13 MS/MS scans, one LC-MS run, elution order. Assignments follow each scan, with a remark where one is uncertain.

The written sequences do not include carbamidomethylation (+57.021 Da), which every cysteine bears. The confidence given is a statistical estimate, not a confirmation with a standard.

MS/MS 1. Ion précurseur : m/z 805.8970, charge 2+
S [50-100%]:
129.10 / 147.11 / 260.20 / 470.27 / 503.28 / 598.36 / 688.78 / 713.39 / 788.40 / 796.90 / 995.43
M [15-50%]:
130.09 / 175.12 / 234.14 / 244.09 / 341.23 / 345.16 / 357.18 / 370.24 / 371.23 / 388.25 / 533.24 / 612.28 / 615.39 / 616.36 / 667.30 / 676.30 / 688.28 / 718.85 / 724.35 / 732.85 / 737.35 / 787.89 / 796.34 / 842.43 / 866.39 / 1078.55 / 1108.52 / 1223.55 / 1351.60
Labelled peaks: 147.11 (y1) | 260.20 (y2) | 388.25 (y3) | 1223.55 (b10) | 612.28 (b10 2+) | 1351.60 (b11) | 676.30 (b11 2+) | 732.85 (b12 2+) | 129.10 (y1-H2O) | 130.09 (y1-NH3) | 370.24 (y3-H2O) | 371.23 (y3-NH3) | 667.30 (b11-H2O 2+) | 796.90 (precursor-H2O 2+)
Rank 1: KIAEKDEEIEQLK plus a calcium ion in place of two protons (+37.947 Da), site not determined
Chance of being right: 40%

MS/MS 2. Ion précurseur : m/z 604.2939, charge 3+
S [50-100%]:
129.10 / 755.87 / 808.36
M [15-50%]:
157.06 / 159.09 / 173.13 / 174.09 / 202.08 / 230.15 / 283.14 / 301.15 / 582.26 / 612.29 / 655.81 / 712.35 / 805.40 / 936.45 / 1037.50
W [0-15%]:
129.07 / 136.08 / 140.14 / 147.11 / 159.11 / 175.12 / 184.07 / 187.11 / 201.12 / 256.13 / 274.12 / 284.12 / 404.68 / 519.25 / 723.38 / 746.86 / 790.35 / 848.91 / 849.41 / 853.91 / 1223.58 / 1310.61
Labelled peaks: 147.11 (y1) | 582.26 (y6) | 808.36 (y8) | 404.68 (y8 2+) | 936.45 (y9) | 1037.50 (y10) | 519.25 (y10 2+) | 1223.58 (y11) | 612.29 (y11 2+) | 1310.61 (y12) | 655.81 (y12 2+) | 712.35 (y13 2+) | 755.87 (y14 2+) | 805.40 (y15 2+) | 848.91 (y16 2+) | 202.08 (b2) | 301.15 (b3) | 129.10 (y1-H2O) | 790.35 (y8-H2O) | 746.86 (y14-H2O 2+) | 184.07 (b2-H2O) | 283.14 (b3-H2O) | 284.12 (b3-NH3) | 174.09 (a2) | 159.11 (internal-SV-CO) | 173.13 (internal-SL-CO) | 187.11 (internal-SV) | 201.12 (internal-SL) | 230.15 (internal-TK) | 274.12 (internal-SW) | 159.09 (imm(W)) | 849.41 (y16 2+ isotope)
Rank 1: NSVSLSWTKPEHD[-18.0106]GGSK
Chance of being right: 55%
Next best: NSVSLSWTKPEHDGGS[-18.0106]K (prob. 30%)
The peaks do not settle the modification site.

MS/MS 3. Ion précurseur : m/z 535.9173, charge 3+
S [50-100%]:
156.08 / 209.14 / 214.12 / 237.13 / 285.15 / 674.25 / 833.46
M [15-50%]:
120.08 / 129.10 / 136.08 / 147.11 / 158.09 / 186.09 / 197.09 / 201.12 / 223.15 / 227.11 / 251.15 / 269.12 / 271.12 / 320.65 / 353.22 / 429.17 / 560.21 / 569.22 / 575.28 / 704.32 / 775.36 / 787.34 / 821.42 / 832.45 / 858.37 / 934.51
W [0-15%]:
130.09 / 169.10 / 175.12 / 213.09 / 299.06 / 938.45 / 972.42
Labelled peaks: 147.11 (y1) | 938.45 (y7) | 569.22 (b4) | 129.10 (y1-H2O) | 130.09 (y1-NH3) | 120.08 (imm(F)) | 136.08 (imm(Y))
Rank 1: HHM[+15.9949]FVLEQEEYK
Chance of being right: 35%

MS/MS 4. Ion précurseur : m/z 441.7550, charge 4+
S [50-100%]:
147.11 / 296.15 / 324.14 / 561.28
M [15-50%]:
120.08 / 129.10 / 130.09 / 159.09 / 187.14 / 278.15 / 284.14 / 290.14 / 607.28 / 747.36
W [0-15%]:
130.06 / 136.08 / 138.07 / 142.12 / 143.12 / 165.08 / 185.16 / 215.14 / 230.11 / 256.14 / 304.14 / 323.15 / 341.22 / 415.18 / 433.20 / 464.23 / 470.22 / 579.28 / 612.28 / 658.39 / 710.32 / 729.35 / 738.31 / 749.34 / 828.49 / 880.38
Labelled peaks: 147.11 (y1) | 658.39 (y6) | 828.49 (y8) | 341.22 (b3) | 129.10 (y1-H2O) | 130.09 (y1-NH3) | 185.16 (a2) | 120.08 (imm(F)) | 136.08 (imm(Y))
Rank 1: VIQYFATIAVTGD[-18.0106]KKK
Chance of being right: 25%
Next best: VIQYFATIAVT[-18.0106]GDKKK (prob. 15%)
The peaks do not settle the modification site.

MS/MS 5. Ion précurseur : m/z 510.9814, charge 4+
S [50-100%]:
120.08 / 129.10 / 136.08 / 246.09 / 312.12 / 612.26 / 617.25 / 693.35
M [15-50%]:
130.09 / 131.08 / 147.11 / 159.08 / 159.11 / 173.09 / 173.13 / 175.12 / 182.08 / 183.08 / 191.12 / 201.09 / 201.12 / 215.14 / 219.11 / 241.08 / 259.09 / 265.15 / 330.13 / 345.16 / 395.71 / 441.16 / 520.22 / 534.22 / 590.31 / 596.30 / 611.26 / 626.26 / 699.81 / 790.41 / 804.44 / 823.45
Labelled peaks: 147.11 (y1) | 596.30 (y5) | 693.35 (y6) | 790.41 (y7) | 395.71 (y7 2+) | 699.81 (y13 2+) | 129.10 (y1-H2O) | 130.09 (y1-NH3) | 159.11 (a2) | 136.08 (imm(Y))
Rank 1: VSAENAAGLSEPSPPSAYQK plus a calcium ion in place of two protons (+37.947 Da), site not determined
Chance of being right: 40%

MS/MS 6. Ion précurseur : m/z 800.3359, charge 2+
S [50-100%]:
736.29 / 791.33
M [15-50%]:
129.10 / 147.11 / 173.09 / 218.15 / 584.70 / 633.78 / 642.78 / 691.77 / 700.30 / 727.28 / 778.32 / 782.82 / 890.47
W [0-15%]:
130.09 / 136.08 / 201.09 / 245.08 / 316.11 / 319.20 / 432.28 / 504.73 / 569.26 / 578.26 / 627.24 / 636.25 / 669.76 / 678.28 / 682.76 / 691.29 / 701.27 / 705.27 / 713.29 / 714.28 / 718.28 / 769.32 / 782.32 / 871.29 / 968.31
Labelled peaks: 147.11 (y1) | 218.15 (y2) | 319.20 (y3) | 432.28 (y4) | 578.26 (y10 2+) | 642.78 (y11 2+) | 700.30 (y12 2+) | 201.09 (b2) | 316.11 (b3) | 968.31 (b8) | 129.10 (y1-H2O) | 130.09 (y1-NH3) | 504.73 (y9-H2O 2+) | 569.26 (y10-H2O 2+) | 633.78 (y11-H2O 2+) | 691.29 (y12-H2O 2+) | 173.09 (a2) | 791.33 (precursor-H2O 2+) | 245.08 (internal-ED)
Rank 1: AEDEEEINAELTAK, carrying a calcium ion in place of two protons (+37.947 Da) at an undetermined site
Chance of being right: 90%

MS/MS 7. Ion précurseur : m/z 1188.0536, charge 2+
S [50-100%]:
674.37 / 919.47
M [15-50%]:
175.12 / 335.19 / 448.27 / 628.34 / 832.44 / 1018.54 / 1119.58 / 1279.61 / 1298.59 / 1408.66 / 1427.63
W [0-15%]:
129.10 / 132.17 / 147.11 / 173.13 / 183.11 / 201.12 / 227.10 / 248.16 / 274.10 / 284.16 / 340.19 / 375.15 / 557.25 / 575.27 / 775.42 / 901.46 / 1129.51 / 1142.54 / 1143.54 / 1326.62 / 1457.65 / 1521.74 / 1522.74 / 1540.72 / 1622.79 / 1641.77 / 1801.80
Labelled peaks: none
Rank 1: no peptide assigned

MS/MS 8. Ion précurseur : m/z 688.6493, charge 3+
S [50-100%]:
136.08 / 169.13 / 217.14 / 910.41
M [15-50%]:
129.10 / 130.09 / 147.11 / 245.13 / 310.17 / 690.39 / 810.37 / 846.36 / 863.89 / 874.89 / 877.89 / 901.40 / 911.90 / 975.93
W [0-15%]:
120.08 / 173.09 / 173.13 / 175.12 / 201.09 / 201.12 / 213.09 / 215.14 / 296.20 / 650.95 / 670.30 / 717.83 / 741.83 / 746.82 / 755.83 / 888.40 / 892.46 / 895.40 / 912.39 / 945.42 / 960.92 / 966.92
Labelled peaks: none
Rank 1: unidentified

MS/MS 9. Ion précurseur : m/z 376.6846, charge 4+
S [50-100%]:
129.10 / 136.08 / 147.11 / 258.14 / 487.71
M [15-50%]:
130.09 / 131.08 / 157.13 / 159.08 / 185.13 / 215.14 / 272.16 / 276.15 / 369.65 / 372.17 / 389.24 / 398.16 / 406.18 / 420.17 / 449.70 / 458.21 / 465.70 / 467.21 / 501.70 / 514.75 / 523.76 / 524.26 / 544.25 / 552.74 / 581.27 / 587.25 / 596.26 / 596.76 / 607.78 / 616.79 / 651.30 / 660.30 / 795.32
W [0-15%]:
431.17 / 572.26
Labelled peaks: 147.11 (y1) | 276.15 (y2) | 389.24 (y3) | 467.21 (y7 2+) | 523.76 (y8 2+) | 581.27 (y9 2+) | 616.79 (y10 2+) | 660.30 (y11 2+) | 185.13 (b2) | 272.16 (b3) | 129.10 (y1-H2O) | 130.09 (y1-NH3) | 258.14 (y2-H2O) | 458.21 (y7-H2O 2+) | 514.75 (y8-H2O 2+) | 572.26 (y9-H2O 2+) | 607.78 (y10-H2O 2+) | 651.30 (y11-H2O 2+) | 157.13 (a2) | 131.08 (internal-AS-CO) | 159.08 (internal-AS) | 136.08 (imm(Y)) | 524.26 (y8 2+ isotope)
Rank 1: LASADIETYLLEK and a calcium ion in place of two protons (+37.947 Da), position not fixed by the fragments
Chance of being right: 90%

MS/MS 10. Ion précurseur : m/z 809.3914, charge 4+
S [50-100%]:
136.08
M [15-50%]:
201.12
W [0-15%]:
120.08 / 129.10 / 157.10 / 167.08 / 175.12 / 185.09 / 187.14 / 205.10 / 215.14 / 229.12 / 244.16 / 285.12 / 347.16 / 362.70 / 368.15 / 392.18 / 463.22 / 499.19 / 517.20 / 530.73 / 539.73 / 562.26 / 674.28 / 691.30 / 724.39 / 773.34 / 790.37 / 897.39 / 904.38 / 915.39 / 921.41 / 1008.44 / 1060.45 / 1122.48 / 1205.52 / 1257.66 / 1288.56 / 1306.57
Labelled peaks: none
Rank 1: none found

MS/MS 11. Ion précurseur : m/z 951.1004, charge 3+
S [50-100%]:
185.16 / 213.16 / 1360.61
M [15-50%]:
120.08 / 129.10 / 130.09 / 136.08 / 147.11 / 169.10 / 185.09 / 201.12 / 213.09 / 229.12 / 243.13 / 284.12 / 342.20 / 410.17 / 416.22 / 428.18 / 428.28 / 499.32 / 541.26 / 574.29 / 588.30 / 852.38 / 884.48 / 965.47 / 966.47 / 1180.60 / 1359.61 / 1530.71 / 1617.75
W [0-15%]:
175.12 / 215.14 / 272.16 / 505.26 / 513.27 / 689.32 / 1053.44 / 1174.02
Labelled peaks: 147.11 (y1) | 428.28 (y4) | 499.32 (y5) | 884.48 (y9) | 1053.44 (y20 2+) | 1174.02 (y22 2+) | 213.16 (b2) | 342.20 (b3) | 505.26 (b4) | 129.10 (y1-H2O) | 130.09 (y1-NH3) | 1360.61 (y25-H2O 2+) | 185.16 (a2) | 169.10 (internal-AP) | 201.12 (internal-VE-CO) | 215.14 (internal-IT) | 229.12 (internal-VE) | 284.12 (internal-DAP) | 136.08 (imm(Y))
Rank 1: IVEYLQSYDEITAMTGDGVNDAPALK plus a calcium ion in place of two protons (+37.947 Da), site not determined
Chance of being right: 40%

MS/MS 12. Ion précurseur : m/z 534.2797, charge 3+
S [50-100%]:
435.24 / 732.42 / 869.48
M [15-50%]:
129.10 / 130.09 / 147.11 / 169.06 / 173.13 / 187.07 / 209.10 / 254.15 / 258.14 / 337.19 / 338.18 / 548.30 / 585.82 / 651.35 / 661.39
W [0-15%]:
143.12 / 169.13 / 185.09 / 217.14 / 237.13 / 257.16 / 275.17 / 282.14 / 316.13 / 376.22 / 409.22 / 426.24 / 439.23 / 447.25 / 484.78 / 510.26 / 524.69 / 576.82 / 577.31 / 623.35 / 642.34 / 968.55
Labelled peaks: 147.11 (y1) | 275.17 (y2) | 376.22 (y3) | 447.25 (y4) | 548.30 (y5) | 661.39 (y6) | 732.42 (y7) | 869.48 (y8) | 435.24 (y8 2+) | 968.55 (y9) | 484.78 (y9 2+) | 585.82 (y11 2+) | 651.35 (y12 2+) | 187.07 (b2) | 129.10 (y1-H2O) | 130.09 (y1-NH3) | 257.16 (y2-H2O) | 258.14 (y2-NH3) | 426.24 (y8-H2O 2+) | 576.82 (y11-H2O 2+) | 577.31 (y11-NH3 2+) | 642.34 (y12-H2O 2+) | 169.06 (b2-H2O) | 282.14 (b3-H2O) | 209.10 (internal-HA) | 237.13 (internal-VH) | 338.18 (internal-TVH) | 409.22 (internal-TVHA) | 439.23 (internal-TTVH)
Rank 1: EGLMTTVHAITATQK
Chance of being right: 99%

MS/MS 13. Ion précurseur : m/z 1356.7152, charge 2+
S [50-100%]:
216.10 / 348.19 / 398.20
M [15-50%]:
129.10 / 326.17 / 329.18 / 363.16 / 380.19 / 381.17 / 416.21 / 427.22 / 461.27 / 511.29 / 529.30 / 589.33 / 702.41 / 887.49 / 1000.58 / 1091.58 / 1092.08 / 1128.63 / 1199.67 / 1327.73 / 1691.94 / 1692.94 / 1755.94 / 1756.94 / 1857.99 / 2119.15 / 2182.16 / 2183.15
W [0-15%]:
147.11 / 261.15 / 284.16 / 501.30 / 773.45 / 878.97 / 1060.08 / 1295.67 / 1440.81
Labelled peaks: 147.11 (y1) | 261.15 (y2) | 348.19 (y3) | 461.27 (y4) | 589.33 (y5) | 702.41 (y6) | 773.45 (y7) | 887.49 (y8) | 1000.58 (y9) | 1128.63 (y10) | 1199.67 (y11) | 1327.73 (y12) | 1440.81 (y13) | 1755.94 (y16) | 2182.16 (y20) | 1091.58 (y20 2+) | 216.10 (b2) | 329.18 (b3) | 416.21 (b4) | 529.30 (b5) | 129.10 (y1-H2O) | 1691.94 (y16-CH4SO) | 398.20 (b4-H2O) | 511.29 (b5-H2O) | 501.30 (a5) | 326.17 (internal-PLD) | 427.22 (internal-PLDT) | 1092.08 (y20 2+ isotope) | 1692.94 (y16-CH4SO isotope) | 1756.94 (y16 isotope) | 2183.15 (y20 isotope)
Rank 1: TNISLPLDTPAM[+15.9949]LQAQINALQISNK selected as M+2
Chance of being right: 60%
Next best: TNISLPLDTP[+15.9949]AMLQAQINALQISNK selected as M+2 (prob. 20%); TNISLPLDTPAM[+15.9949]LQ[+0.9840]AQINALQISNK selected as M+1 (prob. 15%)

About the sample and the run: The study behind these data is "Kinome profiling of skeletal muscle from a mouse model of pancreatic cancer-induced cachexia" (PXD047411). This sample is of Mus musculus origin. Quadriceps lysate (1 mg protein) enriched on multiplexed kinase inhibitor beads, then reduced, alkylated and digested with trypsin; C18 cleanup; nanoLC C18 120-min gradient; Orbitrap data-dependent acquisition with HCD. Experimental condition: strain: C57BL/6J; material: quadriceps muscle; extract: multiplexed kinase inhibitor bead enrichment. Proteins were proteolysed with trypsin. Tandem mass spectra were obtained on Q Exactive HF by means of HCD fragmentation.